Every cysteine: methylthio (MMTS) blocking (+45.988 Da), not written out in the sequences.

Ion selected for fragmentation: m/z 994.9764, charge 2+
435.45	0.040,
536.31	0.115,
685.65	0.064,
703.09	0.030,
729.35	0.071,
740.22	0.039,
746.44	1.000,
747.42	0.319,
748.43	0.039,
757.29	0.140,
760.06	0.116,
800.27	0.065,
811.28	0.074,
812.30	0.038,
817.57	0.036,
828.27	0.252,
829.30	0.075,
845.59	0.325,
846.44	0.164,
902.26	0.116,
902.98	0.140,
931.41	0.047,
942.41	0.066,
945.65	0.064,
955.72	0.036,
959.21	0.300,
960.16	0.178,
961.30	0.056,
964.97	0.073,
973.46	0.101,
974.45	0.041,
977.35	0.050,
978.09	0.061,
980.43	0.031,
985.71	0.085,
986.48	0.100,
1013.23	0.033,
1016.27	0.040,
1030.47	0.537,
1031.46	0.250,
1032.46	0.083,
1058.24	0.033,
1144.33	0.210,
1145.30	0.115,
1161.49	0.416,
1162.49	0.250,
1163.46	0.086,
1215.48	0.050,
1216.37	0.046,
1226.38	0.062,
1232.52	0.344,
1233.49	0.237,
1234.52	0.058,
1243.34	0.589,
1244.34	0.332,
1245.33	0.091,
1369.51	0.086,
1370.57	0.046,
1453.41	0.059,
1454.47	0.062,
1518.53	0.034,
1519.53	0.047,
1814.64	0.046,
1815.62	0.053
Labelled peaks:
- y4, 536.31
- y6, 746.44
- y7, 845.59
- y8, 973.46
- y9, 1030.47
- y10, 1161.49
- y11, 1232.52
- y12, 1369.51
- y13, 1518.53
- y13++, 760.06
- y14++, 817.57
- y16++, 902.26
- b7, 757.29
- b8, 828.27
- b9, 959.21
- b10, 1016.27
- b11, 1144.33
- b12, 1243.34
- b14, 1453.41
- b17, 1814.64
- b7-NH3, 740.22
- b8-NH3, 811.28
- b9-NH3, 942.41
- b12-NH3, 1226.38
- a8, 800.27
- parent-H2O++, 985.71
- y6 M+1, 747.42
- b8-NH3 M+1, 812.30
- b8 M+1, 829.30
- y7 M+1, 846.44
- b9 M+1, 960.16
- y8 M+1, 974.45
- y9 M+1, 1031.46
- b11 M+1, 1145.30
- y10 M+1, 1162.49
- y11 M+1, 1233.49
- b12 M+1, 1244.34
- y12 M+1, 1370.57
- b14 M+1, 1454.47
- b17 M+1, 1815.62
ID: ANIGDCHAMGQVPITFIR [0.99]
Mods: only the fixed ones
Calculated mass: 1987.9430 Da
Precursor mass error: -2.4 ppm
Matched intensity: 84%
Cleavages seen: 12 of 17
Observed mass: 1987.938 Da

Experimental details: The sample comes from Bemisia tabaci. Sample details: material: whole adult insects; medium: cotton seedlings. Protease used: trypsin. Acquisition instrument: LTQ Orbitrap Velos. Fragment tolerance: 0.5 m/z.